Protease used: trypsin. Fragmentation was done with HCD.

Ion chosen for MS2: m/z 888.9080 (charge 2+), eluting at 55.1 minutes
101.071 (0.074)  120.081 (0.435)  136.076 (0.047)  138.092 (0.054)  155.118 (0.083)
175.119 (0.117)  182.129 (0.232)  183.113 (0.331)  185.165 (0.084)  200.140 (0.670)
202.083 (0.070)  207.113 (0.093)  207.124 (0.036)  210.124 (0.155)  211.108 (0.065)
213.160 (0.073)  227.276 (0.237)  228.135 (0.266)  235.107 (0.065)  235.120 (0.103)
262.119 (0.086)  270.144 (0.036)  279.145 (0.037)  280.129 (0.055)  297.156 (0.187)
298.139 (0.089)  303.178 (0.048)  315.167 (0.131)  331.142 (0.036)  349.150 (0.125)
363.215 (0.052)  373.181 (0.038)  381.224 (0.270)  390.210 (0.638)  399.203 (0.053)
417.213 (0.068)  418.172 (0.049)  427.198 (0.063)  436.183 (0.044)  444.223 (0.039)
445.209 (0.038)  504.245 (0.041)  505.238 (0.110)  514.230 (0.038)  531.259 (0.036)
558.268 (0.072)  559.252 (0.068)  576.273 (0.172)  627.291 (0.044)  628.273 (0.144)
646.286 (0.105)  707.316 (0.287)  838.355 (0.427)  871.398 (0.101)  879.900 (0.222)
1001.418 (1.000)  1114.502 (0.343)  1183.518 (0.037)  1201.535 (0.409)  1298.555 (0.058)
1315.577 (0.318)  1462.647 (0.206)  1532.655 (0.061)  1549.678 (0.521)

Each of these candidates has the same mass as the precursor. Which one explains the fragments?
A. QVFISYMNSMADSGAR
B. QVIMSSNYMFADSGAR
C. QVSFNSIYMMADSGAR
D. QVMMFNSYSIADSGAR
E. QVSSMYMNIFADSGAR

C: QVSFNSIYMMADSGAR. Tally of matched b and y ions: 9 for A, 8 for B, 15 for C, 10 for D and 10 for E.

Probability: 0.99
Peak identities:
mz,ion
101.071,a(1)
120.081,imm(F)
136.076,imm(Y)
175.119,y(1)
200.140,a(2)
202.083,int NS
207.113,int SF-CO
210.124,b(2)-H2O
211.108,b(2)-NH3
228.135,b(2)
235.107,int SF
262.119,int FN
297.156,b(3)-H2O
298.139,b(3)-NH3
303.178,y(3)
315.167,b(3)
331.142,int SFN-H2O
349.150,int SFN
373.181,y(4)-NH3
390.210,y(4)
436.183,int SFNS
444.223,b(4)-H2O
445.209,b(4)-NH3
505.238,y(5)
558.268,b(5)-H2O
559.252,b(5)-NH3
576.273,b(5)
646.286,b(6)-NH3
707.316,y(7)
838.355,y(8)
879.900,precursor-H2O 2+
1001.418,y(9)
1114.502,y(10)
1183.518,b(10)-H2O
1201.535,b(10)
1298.555,y(12)-NH3
1315.577,y(12)
1462.647,y(13)
1532.655,y(14)-NH3
1549.678,y(14)